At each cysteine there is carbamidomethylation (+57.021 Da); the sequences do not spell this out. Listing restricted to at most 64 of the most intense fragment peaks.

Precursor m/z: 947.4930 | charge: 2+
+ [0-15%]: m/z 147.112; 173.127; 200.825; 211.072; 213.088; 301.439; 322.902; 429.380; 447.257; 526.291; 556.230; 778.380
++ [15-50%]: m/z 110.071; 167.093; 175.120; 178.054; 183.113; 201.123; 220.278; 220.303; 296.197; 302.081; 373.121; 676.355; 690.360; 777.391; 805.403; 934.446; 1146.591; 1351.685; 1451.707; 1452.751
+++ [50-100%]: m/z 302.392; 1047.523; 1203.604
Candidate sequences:
1. VTLETFGVIEETTAVER (prob. 99%)
Elemental formula: C83H136N20O30; Error: -0.9 ppm; Backbone bonds with an ion: 9 of 16; Residues the ladder does not order: V1-T2, L3-E4, T5-F6, T12-E16
Ions assigned: 173.127 [a2], 175.120 [y1], 183.113 [b2-H2O], 201.123 [b2], 296.197 [b3-H2O], 526.291 [b5-H2O], 676.355 [y6], 805.403 [y7], 934.446 [y8], 1047.523 [y9], 1146.591 [y10], 1203.604 [y11], 1451.707 [y13]

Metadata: Digestion: trypsin. The instrument used was Orbitrap Fusion. The software merged each recognised isotope cluster into one peak at charge 1.